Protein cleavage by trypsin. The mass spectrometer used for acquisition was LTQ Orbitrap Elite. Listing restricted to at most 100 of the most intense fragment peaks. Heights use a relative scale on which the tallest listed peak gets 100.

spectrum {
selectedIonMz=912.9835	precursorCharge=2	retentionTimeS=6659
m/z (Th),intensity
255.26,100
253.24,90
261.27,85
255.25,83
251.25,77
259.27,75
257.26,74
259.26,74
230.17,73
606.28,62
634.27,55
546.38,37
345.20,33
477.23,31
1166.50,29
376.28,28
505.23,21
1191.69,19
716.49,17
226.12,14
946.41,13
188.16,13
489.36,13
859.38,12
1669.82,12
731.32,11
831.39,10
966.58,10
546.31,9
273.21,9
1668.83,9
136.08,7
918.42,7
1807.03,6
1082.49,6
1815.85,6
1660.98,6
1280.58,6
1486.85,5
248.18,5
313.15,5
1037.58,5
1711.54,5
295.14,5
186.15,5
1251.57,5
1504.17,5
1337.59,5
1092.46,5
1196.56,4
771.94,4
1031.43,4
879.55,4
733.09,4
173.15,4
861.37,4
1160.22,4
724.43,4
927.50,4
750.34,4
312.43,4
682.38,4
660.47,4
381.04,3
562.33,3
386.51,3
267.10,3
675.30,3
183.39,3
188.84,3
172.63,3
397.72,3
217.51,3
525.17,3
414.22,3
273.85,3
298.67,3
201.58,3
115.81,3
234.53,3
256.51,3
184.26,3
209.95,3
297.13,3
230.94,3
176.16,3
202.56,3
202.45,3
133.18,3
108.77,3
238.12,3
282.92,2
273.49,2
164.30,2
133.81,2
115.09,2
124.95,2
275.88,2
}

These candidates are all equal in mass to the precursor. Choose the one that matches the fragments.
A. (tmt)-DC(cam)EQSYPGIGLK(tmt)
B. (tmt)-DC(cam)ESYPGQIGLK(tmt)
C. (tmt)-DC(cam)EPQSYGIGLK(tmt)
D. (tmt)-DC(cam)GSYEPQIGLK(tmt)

Final answer: C, (tmt)-DC(cam)EPQSYGIGLK(tmt).

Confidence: 0.99
Matched peaks:
ion	m/z
immonium Y	136.08
intact tag	230.17
int. PQS-H2O	295.14
int. PQS	313.15
b1	345.20
y1	376.28
a2	477.23
y2	489.36
b2	505.23
y3	546.38
a3	606.28
b3	634.27
y5	716.49
b4	731.32
a5	831.39
b5	859.38
y6	879.55
a6	918.42
b6	946.41
y7	966.58
b8	1166.50
y9	1191.69